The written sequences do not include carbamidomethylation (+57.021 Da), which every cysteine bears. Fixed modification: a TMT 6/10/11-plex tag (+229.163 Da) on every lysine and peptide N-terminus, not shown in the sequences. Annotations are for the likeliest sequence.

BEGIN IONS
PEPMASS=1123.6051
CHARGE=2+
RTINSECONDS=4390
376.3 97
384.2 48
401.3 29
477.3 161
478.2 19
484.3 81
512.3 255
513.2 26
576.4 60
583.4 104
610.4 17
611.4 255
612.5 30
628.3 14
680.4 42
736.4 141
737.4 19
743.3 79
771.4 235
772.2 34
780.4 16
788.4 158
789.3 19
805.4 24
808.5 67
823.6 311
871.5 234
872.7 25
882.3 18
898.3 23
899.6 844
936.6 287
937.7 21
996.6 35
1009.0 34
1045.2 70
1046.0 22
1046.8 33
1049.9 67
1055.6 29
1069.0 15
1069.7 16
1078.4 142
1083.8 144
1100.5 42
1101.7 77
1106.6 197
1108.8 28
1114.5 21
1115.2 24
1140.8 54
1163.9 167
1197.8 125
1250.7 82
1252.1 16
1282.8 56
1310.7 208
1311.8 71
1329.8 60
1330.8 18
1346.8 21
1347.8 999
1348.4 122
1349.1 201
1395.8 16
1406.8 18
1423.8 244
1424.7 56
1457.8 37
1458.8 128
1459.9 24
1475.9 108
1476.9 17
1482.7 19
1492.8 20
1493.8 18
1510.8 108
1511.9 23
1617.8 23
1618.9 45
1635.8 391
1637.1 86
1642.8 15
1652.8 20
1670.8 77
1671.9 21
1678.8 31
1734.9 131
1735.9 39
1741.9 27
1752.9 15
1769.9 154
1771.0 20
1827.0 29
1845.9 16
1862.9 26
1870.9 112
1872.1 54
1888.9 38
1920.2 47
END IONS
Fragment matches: y1 +K at 376.3, y2 +T at 477.3, y3 +V at 576.4, y4 +C at 736.4, y5 +S at 823.6, y6 +L at 936.6, y8 +GI at 1106.6, y9 +G at 1163.9, y10 +S at 1250.7, y11 +P at 1347.8, y12 +Q at 1475.9, y13 +C at 1635.8, y14 +V at 1734.9, y15 +Q at 1862.9, b2 +PG at 384.2, b3 +Q at 512.3, b4 +V at 611.4, b5 +C at 771.4, b6 +Q at 899.6, b7 +P at 996.6, b8 +S at 1083.8, b11 +GGI at 1310.7, b12 +L at 1423.8, b13 +S at 1510.8, b14 +C at 1670.8, b15 +V at 1769.9, b16 +T at 1870.9, y5-H2O at 805.4, y11-H2O at 1329.8, y12-H2O at 1457.8, y12-NH3 at 1458.8, y13-H2O at 1617.8, y13-NH3 at 1618.9, b12-NH3 at 1406.8, b13-H2O at 1492.8, b14-H2O at 1652.8, b15-NH3 at 1752.9, a3 at 484.3, a4 at 583.4, a5 at 743.3, a6 at 871.5, a8 at 1055.6, a15 at 1741.9, p-H2O^2+ at 1114.5, y2 13C at 478.2, b3 13C at 513.2, b4 13C at 612.5, y4 13C at 737.4, b5 13C at 772.2, y6 13C at 937.7, b11 13C at 1311.8, b12 13C at 1424.7, y12-NH3 13C at 1459.9, y12 13C at 1476.9, b13 13C at 1511.9, b14 13C at 1671.9, y14 13C at 1735.9, b15 13C at 1771.0
Candidate sequences:
1) PGQVCQPSGGILSCVTK | very high, 98%
Molecular formula: C90[13C]8H166N24[15N]2O29S2 | Theoretical neutral mass: 2245.1965 Da | Mass error: -0.4 ppm | Explained intensity: 79% | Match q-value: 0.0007 | Source protein: IgGFc-binding protein (FCGBP, Q9Y6R7) | Species: Homo sapiens | Precursor neutral mass: 2245.196 Da

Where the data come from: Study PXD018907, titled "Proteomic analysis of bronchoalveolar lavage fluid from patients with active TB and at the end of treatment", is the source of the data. Derived from Homo sapiens. Conditions of this sample: material: bronchoalveolar lavage fluid supernatant; mixed groups: active TB pretreatment and end of treatment in one TMT set; extract: albumin and IgG depleted, C18 StageTip fractionated peptides; fraction: fraction 7. The protein sample was treated with trypsin for digestion. MS2 spectra: CID, acquired on Orbitrap Fusion Lumos. Expect fragment mass errors of up to 0.5 m/z.